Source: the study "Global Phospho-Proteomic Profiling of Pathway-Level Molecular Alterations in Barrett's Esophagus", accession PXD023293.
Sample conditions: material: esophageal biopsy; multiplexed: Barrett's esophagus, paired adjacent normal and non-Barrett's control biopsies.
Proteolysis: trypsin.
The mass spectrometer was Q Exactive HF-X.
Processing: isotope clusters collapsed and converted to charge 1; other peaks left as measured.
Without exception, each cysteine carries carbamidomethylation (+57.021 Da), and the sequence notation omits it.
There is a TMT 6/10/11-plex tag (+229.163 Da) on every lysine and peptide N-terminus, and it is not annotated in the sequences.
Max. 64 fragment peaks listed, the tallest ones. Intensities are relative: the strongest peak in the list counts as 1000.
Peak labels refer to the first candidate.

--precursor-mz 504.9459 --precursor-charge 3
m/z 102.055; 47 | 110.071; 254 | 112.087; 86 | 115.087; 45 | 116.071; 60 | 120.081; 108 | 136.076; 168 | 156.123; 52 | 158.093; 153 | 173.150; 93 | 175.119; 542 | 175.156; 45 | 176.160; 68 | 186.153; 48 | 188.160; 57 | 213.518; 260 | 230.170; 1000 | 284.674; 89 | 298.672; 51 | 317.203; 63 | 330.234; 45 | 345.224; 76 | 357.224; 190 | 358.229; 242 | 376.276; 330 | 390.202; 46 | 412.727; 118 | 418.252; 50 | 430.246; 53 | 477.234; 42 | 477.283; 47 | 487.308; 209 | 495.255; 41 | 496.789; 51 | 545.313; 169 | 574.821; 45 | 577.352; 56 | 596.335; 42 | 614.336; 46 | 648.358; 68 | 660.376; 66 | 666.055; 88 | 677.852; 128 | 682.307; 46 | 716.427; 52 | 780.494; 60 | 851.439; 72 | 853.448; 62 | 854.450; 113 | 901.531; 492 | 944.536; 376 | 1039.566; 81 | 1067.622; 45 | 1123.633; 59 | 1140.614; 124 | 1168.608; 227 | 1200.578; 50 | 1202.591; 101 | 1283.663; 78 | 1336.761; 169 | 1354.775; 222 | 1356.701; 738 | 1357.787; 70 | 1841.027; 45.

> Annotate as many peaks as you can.
175.12 -> y1 | 345.22 -> y3 | 1123.63 -> y7 | 390.20 -> b1 | 682.31 -> b3 | 1039.57 -> b4 | 1168.61 -> b5 | 158.09 -> y1-NH3 | 1140.61 -> a5 | 102.06 -> immonium E | 112.09 -> immonium R-NH3 | 136.08 -> immonium Y | 230.17 -> whole tag

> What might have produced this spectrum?
CYEKELGR
Estimated confidence: firm

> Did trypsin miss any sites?
Number missed: 1, directly after K4.

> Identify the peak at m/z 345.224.
mz=345.224; ion=y3; description=the last 3 residues (LGR), charge 1+